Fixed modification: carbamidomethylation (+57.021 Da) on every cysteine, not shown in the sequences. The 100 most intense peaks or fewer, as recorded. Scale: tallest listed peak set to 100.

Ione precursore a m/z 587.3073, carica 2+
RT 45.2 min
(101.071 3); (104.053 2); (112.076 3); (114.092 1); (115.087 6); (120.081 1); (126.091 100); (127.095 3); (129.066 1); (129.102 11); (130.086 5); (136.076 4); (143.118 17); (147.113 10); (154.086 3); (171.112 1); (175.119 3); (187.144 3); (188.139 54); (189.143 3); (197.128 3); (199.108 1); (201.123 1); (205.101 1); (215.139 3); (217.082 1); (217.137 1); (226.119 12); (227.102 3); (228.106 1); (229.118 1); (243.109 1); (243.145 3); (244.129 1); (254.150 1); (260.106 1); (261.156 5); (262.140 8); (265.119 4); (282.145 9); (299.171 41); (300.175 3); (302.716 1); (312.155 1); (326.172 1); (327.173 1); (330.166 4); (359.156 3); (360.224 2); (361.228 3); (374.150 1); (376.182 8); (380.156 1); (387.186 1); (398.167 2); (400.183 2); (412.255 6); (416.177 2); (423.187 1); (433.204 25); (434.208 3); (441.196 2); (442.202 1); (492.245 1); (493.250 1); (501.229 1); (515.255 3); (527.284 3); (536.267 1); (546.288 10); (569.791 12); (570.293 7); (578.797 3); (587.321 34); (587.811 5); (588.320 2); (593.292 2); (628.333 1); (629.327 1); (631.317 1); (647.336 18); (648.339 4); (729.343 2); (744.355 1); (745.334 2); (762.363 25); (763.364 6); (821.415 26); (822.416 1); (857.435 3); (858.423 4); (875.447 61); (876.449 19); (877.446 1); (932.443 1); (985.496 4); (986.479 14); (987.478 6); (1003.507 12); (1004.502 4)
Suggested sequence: (ac)-KQLDTLGNDK
Conf.: 80%
Alternatives: K(ac)QLDTLGNDK, probability 15%
From protein: Keratin, type II cytoskeletal 4 (KRT4, P19013)
Position in protein: 197-206
Organism: Homo sapiens
Neutral mass: 1172.600 Da
Peaks accounted for under the best match: 101.07: Q immonium | 129.10: y1-H2O | 130.09: y1-NH3 | 143.12: a1 | 147.11: y1 | 171.11: b1 | 187.14: internal TL-CO | 197.13: internal TL-H2O | 201.12: internal LD-CO | 215.14: internal TL | 217.08: internal DT | 229.12: internal LD | 244.13: y2-H2O | 262.14: y2 | 282.15: b2-NH3 | 299.17: b2 | 300.18: b2 M+1 | 312.16: internal LDT-H2O | 330.17: internal LDT | 359.16: y3-NH3 | 376.18: y3 | 387.19: internal DTLG | 400.18: internal LGND | 412.26: b3 | 416.18: y4-NH3 | 433.20: y4 | 434.21: y4 M+1 | 493.25: y9-H2O 2+ | 527.28: b4 | 546.29: y5 | 578.80: precursor-NH3 2+ | 628.33: b5 | 629.33: y6-H2O | 647.34: y6 | 648.34: y6 M+1 | 744.36: y7-H2O | 745.33: y7-NH3 | 762.36: y7 | 763.36: y7 M+1 | 857.44: y8-H2O | 858.42: y8-NH3 | 875.45: y8 | 876.45: y8 M+1 | 877.45: y8 M+2 | 985.50: y9-H2O | 986.48: y9-NH3 | 987.48: y9-NH3 M+1 | 1003.51: y9

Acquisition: Sample species: Homo sapiens. Recorded for this sample: material: saliva; clinical group: healthy; fraction: 8. The proteins had been digested by trypsin. Fragmentation mode: HCD.